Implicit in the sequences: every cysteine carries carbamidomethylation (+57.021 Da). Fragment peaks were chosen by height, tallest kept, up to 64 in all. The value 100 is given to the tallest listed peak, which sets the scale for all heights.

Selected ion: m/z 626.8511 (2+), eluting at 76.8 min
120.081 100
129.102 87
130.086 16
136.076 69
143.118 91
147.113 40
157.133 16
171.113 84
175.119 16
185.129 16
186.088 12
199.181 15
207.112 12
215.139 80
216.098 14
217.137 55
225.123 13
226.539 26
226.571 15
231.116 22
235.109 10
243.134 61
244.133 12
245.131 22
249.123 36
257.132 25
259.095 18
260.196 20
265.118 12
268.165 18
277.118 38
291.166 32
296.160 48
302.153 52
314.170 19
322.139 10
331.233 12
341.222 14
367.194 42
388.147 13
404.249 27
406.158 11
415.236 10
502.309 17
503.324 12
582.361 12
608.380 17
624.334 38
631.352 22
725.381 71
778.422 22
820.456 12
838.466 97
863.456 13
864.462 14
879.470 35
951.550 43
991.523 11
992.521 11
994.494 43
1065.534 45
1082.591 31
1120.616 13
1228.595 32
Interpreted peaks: 147.113 = y1 +K | 291.166 = y3 +GS | 404.249 = y4 +L | 624.334 = y6 +GY | 725.381 = y7 +T | 838.466 = y8 +L | 951.550 = y9 +I | 1082.591 = y10 +M | 171.113 = b2 +AV | 302.153 = b3 +M | 415.236 = b4 +I | 129.102 = y1-18 | 130.086 = y1-17 | 820.456 = y8-18 | 143.118 = a2 | 322.139 = TGY internal | 136.076 = Imm-Y
Ranked matches:
1) AVMILTGYLGSK: 0.99
Modifications: none | Theoretical neutral mass: 1251.6897 Da | Share of listed intensity explained: 41% | Cleavages seen: 8 of 11 | Residues whose order the peaks leave open: A1-V2, G7-Y8, G10-S11

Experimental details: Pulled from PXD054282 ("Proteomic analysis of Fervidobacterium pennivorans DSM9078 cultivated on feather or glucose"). The specimen is from Fervidobacterium pennivorans DSM 9078. Recorded for this sample: strain: DSM 9078; genome: CP003260. The digest was prepared with trypsin. Measurements were performed with Orbitrap Exploris 480 as the instrument.